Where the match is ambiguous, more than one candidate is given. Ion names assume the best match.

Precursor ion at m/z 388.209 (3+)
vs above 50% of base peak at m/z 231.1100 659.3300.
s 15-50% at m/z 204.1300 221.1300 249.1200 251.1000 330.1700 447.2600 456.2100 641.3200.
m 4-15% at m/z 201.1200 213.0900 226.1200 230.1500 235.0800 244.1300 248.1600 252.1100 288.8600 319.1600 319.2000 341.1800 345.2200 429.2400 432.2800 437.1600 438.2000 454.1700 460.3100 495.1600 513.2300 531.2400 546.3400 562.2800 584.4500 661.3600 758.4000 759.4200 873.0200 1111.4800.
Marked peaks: y3 = 319.16; y5 = 562.28; y6 = 659.33; y6++ = 330.17; y7 = 758.40; y4-H2O = 429.24; y6-H2O = 641.32; int(PDK) = 341.18; int(VFTV) = 447.26; int(PDKD) = 456.21; int(PDKDG) = 513.23
Proposed peptide: GVFTVPDKDGK
Confidence in the match: confident, 99%
Also possible: none found
Chemical formula: C52H83N13O17 | Calculated monoisotopic mass: 1161.6030 Da | Matched intensity: 46% | Bond coverage: 4 of 10 | Observed mass: 1161.605 Da | Specificity: one end was not made by the enzyme | Order taken from the database: G1-T4, D7-K8, D9-K11

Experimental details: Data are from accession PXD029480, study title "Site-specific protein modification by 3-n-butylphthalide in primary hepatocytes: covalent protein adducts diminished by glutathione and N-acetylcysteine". organism=Rattus norvegicus. The digest was prepared with trypsin. Which instrument? Q Exactive HF-X.